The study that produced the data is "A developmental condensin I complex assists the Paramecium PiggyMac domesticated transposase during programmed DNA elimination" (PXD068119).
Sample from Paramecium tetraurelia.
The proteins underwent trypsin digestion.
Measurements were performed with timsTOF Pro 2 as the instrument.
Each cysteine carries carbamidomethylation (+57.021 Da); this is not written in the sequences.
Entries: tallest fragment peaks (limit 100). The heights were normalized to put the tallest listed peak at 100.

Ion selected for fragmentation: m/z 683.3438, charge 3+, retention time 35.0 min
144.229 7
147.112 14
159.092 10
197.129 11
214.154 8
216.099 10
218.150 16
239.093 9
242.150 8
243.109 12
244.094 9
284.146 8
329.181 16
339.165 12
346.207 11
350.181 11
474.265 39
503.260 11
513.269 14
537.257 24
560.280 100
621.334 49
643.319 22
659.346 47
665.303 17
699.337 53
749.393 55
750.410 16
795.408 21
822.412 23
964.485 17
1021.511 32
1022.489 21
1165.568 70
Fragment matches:
147.11,y1 +K
218.15,y2 +A
346.21,y3 +Q
474.27,y4 +Q
621.33,y5 +F
749.39,y6 +Q
964.49,y8 +SQ
1021.51,y9 +G
1165.57,y11 +GS
242.15,b2 +QI
699.34,b6
329.18,y3-NH3
339.17,b3-NH3
795.41,b7-NH3
214.15,a2
216.10,int(TN)
243.11,int(NQ)
Best match: QINQTNLAGSGSQQFQQAK (99%)
PTMs: none | Chemical formula: C85H138N28O31 | Matched intensity: 55% | Backbone bonds with an ion: 11 of 18 | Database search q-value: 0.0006 | Organism: Paramecium tetraurelia | Observed mass: 2047.010 Da | Order not shown by the fragments: Q1-I2, N3-N6, L7-A8, G9-S10, S12-Q13